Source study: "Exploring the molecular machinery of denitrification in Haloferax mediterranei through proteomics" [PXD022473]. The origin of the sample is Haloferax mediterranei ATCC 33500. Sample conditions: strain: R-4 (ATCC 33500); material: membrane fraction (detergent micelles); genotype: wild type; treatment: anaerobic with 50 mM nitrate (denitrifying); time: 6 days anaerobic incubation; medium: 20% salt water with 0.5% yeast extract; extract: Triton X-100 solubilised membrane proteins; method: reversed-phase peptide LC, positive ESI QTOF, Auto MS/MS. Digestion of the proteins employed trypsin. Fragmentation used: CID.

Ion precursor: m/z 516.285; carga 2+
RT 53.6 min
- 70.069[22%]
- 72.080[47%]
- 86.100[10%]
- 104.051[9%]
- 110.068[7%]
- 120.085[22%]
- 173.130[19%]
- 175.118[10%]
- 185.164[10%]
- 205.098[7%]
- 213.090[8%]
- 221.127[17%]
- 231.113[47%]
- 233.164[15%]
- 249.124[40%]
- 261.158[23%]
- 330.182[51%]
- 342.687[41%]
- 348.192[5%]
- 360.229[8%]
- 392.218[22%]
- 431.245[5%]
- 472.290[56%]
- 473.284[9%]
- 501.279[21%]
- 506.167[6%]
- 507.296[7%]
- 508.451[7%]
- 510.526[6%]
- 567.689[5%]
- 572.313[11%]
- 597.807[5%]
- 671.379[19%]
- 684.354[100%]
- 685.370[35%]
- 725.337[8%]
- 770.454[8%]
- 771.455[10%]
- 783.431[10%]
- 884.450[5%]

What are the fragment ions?
- 175.12: y1+ +R
- 472.29: y4+ +PTV
- 342.69: y6++ +PD
- 783.43: y7+ +V
- 392.22: y7++
- 249.12: b2+ +FT
- 348.19: b3+ +V
- 231.11: b2-H2O+
- 330.18: b3-H2O+
- 221.13: a2+
- 72.08: immonium V

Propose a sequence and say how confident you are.
FTVPDPTVR [highly likely]

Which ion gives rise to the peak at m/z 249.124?
m/z 249.124 is b2+: the first 2 residues (FT), charge 1+.

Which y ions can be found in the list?
y1, y4, y6 and y7.

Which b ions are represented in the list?
b2 and b3.

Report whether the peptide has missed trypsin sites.
Missed cleavages: none.